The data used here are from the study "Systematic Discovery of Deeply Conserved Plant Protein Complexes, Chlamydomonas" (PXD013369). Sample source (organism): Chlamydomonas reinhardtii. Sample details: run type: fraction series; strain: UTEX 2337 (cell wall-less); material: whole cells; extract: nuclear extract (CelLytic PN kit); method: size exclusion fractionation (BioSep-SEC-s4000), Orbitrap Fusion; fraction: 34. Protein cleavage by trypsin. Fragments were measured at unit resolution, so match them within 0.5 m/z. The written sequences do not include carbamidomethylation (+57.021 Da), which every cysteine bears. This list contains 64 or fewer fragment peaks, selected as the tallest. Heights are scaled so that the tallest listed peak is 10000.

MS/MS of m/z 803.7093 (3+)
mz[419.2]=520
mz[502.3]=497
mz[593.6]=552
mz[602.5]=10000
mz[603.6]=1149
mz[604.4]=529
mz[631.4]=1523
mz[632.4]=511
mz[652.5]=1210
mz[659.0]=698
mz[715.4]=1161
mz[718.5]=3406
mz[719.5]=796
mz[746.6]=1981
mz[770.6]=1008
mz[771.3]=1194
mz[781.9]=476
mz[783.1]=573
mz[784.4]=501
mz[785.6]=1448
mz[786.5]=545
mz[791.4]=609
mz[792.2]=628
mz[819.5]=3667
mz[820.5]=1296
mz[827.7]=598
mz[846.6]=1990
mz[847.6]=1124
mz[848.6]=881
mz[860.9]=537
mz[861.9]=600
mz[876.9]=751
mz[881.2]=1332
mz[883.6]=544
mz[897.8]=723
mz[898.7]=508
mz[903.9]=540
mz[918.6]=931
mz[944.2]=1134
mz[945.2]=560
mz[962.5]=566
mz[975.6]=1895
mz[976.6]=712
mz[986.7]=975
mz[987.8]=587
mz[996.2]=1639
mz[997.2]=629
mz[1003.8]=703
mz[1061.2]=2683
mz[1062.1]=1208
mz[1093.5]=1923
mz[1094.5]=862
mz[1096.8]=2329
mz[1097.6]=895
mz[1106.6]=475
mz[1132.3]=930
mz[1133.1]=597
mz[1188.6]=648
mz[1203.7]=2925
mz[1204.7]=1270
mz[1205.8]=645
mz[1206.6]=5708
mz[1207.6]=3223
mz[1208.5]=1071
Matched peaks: 502.3 [y5]; 631.4 [y6 +E]; 718.5 [y7 +S]; 819.5 [y8 +T]; 918.6 [y9 +V]; 975.6 [y10 +G]; 1106.6 [y11 +M]; 1203.7 [y12 +P]; 602.5 [y12(2+)]; 659.0 [y13(2+) +L]; 883.6 [y17(2+)]; 996.2 [y20(2+) +PGA]; 419.2 [b4]; 715.4 [b8]; 962.5 [b10 +SC]; 1093.5 [b11 +M]; 1206.6 [b12 +L]; 652.5 [b13(2+) +P]; 746.6 [b15(2+) +MG]; 846.6 [b17(2+) +VT]; 1061.2 [b21(2+)]; 1096.8 [b22(2+) +A]; 1132.3 [b23(2+) +A]; 784.4 [b9-18]; 1188.6 [b12-18]; 632.4 [y6+i]; 719.5 [y7+i]; 820.5 [y8+i]; 976.6 [y10+i]; 1094.5 [b11+i]; 1204.7 [y12+i]; 1207.6 [b12+i]
Peptide candidates:
1. VGDFPGAASCMLPMGVTSENVAAK	99%
Modified residues: only the fixed ones
Monoisotopic mass: 2408.1174 Da
Precursor error: -4.7 ppm
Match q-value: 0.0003
Source protein: acetyl-CoA C-acyltransferase (CHLRE_17g723650v5, A8J6J6)
Organism: Chlamydomonas reinhardtii
Neutral mass: 2408.106 Da
Order not fixed by the main ion series: V1-F4, P5-A7, S9-C10, N20-V21